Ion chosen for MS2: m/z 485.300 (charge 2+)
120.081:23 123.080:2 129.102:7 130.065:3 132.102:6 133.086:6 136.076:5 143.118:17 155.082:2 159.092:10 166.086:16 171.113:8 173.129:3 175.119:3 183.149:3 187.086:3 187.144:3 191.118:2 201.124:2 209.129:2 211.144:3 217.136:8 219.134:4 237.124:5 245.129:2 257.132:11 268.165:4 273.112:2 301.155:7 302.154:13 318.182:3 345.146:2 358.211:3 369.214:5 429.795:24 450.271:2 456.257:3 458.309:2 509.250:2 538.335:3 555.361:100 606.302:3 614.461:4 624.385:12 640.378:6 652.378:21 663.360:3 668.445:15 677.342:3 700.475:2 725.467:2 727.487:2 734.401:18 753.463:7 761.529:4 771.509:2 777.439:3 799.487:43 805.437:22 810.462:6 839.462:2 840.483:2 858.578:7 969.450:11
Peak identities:
555.361 y(5)
799.487 y(7)
143.118 a(2)
668.445 y(6)
302.154 b(3)
171.113 b(2)
268.165 int(IPG)
175.119 y(1)
538.335 y(5)-NH3
458.309 y(4)
Possible identities:
1. AVMIPGLLR [0.99]
Molecular formula: C44H80N12O10S
Matched intensity: 39%
Bond coverage: 5 of 8
Protein match: Oxidoreductase NAD-binding domain-containing protein 1 (OXNAD1, Q96HP4)
Position in protein: 5-13
Taxon: Homo sapiens
Stretches of unproven order: A1-V2, G6-L8

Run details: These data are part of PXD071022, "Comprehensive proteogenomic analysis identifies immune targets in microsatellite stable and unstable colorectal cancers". In terms of species, the sample is from Homo sapiens. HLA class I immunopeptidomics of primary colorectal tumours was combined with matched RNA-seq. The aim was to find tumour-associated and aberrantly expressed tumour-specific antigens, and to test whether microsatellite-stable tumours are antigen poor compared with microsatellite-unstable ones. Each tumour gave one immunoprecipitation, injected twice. Recorded for this sample: material: primary tumor tissue (colon); clinical group: gastrointestinal stromal tumor; extract: HLA class I peptides (W6/32 immunoprecipitation). Protease: none. Instrument: Orbitrap Ascend.